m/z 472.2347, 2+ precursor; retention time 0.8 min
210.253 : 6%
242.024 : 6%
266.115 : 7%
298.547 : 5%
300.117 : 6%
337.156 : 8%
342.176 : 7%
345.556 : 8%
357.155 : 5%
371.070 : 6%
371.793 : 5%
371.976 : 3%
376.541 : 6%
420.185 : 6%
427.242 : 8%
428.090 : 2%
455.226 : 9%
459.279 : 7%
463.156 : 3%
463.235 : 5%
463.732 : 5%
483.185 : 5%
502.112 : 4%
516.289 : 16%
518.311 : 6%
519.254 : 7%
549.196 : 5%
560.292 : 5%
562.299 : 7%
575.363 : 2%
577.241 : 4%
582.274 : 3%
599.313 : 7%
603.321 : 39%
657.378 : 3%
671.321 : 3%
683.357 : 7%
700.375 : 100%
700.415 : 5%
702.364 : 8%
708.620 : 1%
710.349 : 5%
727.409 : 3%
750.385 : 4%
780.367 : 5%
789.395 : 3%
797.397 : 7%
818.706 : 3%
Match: QDPSGNVAR
How sure: 90%
Lower-ranked matches: none found
Modifications: none
Theoretical neutral mass: 942.4519 Da
Share of listed intensity explained: 51%
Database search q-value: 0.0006
From protein: mannose-1-phosphate guanylyltransferase (BruAb1_0561, Q57EJ2)
Location: 286-294
Protein's organism: Brucella abortus
Measured neutral mass: 942.455 Da
Stretches of unproven order: Q1-D2, G5-R9
Peaks accounted for:
210.253 : 6% = ?
242.024 : 6% = ?
266.115 : 7% = ?
298.547 : 5% = ?
300.117 : 6% = int DPS
337.156 : 8% = ?
342.176 : 7% = y7-NH3²⁺
345.556 : 8% = ?
357.155 : 5% = ?
371.070 : 6% = ?
371.793 : 5% = ?
371.976 : 3% = ?
376.541 : 6% = ?
420.185 : 6% = ?
427.242 : 8% = ?
428.090 : 2% = ?
455.226 : 9% = int PSGNV
459.279 : 7% = ?
463.156 : 3% = ?
463.235 : 5% = precursor-H2O²⁺
463.732 : 5% = precursor-H2O²⁺ M+1
483.185 : 5% = ?
502.112 : 4% = ?
516.289 : 16% = y5
518.311 : 6% = ?
519.254 : 7% = ?
549.196 : 5% = ?
560.292 : 5% = ?
562.299 : 7% = ?
575.363 : 2% = ?
577.241 : 4% = ?
582.274 : 3% = ?
599.313 : 7% = ?
603.321 : 39% = y6
657.378 : 3% = ?
671.321 : 3% = ?
683.357 : 7% = y7-NH3
700.375 : 100% = y7
700.415 : 5% = ?
702.364 : 8% = ?
708.620 : 1% = ?
710.349 : 5% = ?
727.409 : 3% = ?
750.385 : 4% = ?
780.367 : 5% = ?
789.395 : 3% = ?
797.397 : 7% = y8-H2O
818.706 : 3% = ?

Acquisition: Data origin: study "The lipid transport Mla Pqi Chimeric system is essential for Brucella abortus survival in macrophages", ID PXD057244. The sample originates from Brucella abortus. Sample details: material: cell lysate; extract: Strep-tag affinity pull-down of MpcA (MagStrep XT beads). Proteins were proteolysed with trypsin. The instrument was timsTOF Pro.